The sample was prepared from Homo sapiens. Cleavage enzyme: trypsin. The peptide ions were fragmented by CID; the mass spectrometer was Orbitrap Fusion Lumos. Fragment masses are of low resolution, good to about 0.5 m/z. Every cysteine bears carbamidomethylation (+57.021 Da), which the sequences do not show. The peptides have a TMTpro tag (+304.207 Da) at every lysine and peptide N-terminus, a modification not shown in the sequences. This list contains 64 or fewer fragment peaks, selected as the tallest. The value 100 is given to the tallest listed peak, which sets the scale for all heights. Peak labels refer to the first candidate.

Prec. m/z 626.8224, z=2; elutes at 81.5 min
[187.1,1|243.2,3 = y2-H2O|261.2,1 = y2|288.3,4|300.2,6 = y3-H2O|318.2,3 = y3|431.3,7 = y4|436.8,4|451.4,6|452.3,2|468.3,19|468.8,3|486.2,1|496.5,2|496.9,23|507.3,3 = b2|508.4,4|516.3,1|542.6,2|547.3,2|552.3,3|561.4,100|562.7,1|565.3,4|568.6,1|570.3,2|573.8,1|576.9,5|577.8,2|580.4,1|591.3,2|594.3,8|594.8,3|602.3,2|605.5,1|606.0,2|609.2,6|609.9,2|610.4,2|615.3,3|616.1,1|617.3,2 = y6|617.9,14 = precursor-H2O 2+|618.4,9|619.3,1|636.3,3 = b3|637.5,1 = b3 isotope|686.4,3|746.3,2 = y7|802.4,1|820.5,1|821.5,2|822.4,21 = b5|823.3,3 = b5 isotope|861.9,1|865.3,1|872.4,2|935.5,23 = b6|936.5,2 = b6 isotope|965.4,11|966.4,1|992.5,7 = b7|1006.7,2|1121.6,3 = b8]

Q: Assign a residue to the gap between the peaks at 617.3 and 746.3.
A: That is a gap of 129.0, so it matches glutamate (E) (residue mass 129.0).

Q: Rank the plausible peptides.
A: AMEGELGEL [almost certain, 99%]